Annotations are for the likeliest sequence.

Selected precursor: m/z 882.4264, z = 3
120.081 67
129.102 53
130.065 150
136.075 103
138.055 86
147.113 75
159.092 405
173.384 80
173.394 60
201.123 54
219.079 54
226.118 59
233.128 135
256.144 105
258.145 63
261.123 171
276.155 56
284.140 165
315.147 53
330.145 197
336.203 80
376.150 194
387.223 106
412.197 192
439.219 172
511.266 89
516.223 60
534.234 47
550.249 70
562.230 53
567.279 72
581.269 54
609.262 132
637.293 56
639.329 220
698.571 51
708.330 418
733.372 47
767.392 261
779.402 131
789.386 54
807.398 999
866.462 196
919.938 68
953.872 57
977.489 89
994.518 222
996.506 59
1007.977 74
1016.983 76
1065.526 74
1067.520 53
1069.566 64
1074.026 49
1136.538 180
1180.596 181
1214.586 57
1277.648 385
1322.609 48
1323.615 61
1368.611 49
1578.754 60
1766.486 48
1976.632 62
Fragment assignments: 147.11 -> y1+ | 276.16 -> y2+ | 439.22 -> y3+ | 567.28 -> y4+ | 284.14 -> y4++ | 767.39 -> y6+ | 866.46 -> y7+ | 994.52 -> y8+ | 1180.60 -> y9+ | 1277.65 -> y10+ | 639.33 -> y10++ | 1578.75 -> y12+ | 919.94 -> y14++ | 336.20 -> b3+ | 637.29 -> b6+ | 708.33 -> b7+ | 807.40 -> b8+ | 1067.52 -> b10+ | 1368.61 -> b12+ | 129.10 -> y1-H2O+ | 258.15 -> y2-H2O+ | 550.25 -> y4-NH3+ | 977.49 -> y8-NH3+ | 789.39 -> b8-H2O+ | 779.40 -> a8+ | 201.12 -> internal SL | 233.13 -> internal PY-CO | 261.12 -> internal PY | 315.15 -> internal WQ | 376.15 -> internal PYS[+27.9949] | 412.20 -> internal PWQ | 511.27 -> internal PWQV | 562.23 -> internal PYS[+27.9949]W | 136.08 -> Imm-Y | 159.09 -> Imm-W
Possible sequences:
* VVHGEDAVPYS[+27.9949]WPWQVSLQYEK - moderate, 65%
Neutral mass: 2644.257 Da

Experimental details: Label-free metaproteomics of stool microbes from healthy volunteers and ulcerative colitis patients, run in parallel with 16S rRNA sequencing, to find proteins differing between the groups. A subset of samples was also enriched with a biotinylated fluorophosphonate probe to profile active serine hydrolases. Sample conditions: organism: human gut microbiota; material: fecal microbes (stool). The enzyme used for digestion was trypsin. Data were collected with HCD fragmentation on Orbitrap Fusion.